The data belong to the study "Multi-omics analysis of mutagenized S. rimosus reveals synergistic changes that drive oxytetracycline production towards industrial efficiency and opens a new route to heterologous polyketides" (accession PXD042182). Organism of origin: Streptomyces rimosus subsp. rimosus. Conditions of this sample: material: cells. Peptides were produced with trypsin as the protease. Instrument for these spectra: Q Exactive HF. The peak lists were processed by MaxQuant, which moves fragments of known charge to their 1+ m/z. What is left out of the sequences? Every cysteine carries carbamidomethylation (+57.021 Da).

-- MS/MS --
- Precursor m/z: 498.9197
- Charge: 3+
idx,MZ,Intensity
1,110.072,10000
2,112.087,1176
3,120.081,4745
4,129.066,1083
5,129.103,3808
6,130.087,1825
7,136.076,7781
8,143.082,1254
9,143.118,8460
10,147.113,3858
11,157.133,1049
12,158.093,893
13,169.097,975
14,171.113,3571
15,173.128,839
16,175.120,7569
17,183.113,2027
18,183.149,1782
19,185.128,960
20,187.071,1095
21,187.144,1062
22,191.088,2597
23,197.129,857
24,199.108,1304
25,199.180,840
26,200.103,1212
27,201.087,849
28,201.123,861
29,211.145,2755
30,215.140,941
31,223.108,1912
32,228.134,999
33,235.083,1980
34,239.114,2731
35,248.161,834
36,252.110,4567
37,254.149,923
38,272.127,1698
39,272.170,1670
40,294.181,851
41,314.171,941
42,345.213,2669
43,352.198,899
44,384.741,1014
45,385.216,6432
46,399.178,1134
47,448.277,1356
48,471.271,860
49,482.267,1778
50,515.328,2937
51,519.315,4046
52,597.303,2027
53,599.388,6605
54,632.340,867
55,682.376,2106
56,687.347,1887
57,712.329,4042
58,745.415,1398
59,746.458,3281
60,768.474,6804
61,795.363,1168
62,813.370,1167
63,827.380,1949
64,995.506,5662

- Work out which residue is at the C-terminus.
  Lysine (K).

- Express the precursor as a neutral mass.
  Evaluating 3 × (m/z − 1.00728) gives 1493.737 Da.

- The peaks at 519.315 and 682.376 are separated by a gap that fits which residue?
  Measured gap 163.061 versus residue mass 163.063: a match to tyrosine (Y).

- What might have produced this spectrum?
  RLDPDDTYASTLK
Confidence: firm, 99%
Could also be: nothing close

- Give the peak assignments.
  [(147.11, "y1"), (448.28, "y4"), (519.32, "y5"), (682.38, "y6"), (385.22, "b3"), (482.27, "b4"), (597.30, "b5"), (712.33, "b6"), (813.37, "b7"), (129.10, "y1-H2O"), (130.09, "y1-NH3"), (795.36, "b7-H2O"), (112.09, "immonium R-NH3"), (136.08, "immonium Y")]

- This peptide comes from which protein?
  Glucose-6-phosphate dehydrogenase subunit (SRIMR7_31465, A0ABY3Z8Q1), residues 288 to 300.

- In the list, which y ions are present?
  y1, y4, y5 and y6.

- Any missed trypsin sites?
  Total missed: 1 (after R1).

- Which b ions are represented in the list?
  b3, b4, b5, b6 and b7.